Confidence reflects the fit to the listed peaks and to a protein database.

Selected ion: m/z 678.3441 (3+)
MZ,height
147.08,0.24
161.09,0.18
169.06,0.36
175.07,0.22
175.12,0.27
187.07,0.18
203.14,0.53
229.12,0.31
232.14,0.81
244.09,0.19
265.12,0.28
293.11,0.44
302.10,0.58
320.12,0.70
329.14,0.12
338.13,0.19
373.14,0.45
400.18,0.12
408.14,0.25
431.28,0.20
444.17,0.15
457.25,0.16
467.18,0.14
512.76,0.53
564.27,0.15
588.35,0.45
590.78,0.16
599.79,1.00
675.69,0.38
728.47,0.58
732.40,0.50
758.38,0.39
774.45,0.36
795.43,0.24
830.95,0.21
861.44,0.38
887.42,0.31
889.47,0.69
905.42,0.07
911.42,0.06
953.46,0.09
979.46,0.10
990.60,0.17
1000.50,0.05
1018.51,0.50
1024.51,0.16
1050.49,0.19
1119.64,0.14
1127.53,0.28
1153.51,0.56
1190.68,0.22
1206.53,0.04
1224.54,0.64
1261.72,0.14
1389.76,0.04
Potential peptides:
- (ac)-SGDAAAEQAAEYVPEKVKK | 99%
Mods: acetylation on the N-terminus; Formula: C88H141N23O32; Error: -0.4 ppm; Cleavages seen: 10 of 18; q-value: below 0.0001; Source protein: Cleavage stimulation factor subunit 3 (Cstf3, Q99LI7); Observed mass: 2032.010 Da
What each peak is: 169.06 b2-H2O, 187.07 b2, 244.09 internal GDA, 302.10 b3, 329.14 internal AEQ, 373.14 b4, 400.18 internal AAEQ, 444.17 b5, 728.47 y6, 795.43 y14++, 830.95 y15++, 990.60 y8, 1119.64 y9, 1190.68 y10, 1261.72 y11, 1389.76 y12

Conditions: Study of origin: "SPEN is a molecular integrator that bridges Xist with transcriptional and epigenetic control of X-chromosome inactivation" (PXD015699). Taxonomy: Mus musculus. Sample details: material: nuclear extract; extract: GFP-trap immunoprecipitate. Peptides were produced with trypsin as the protease. Instrument and fragmentation method: Q Exactive HF-X, HCD.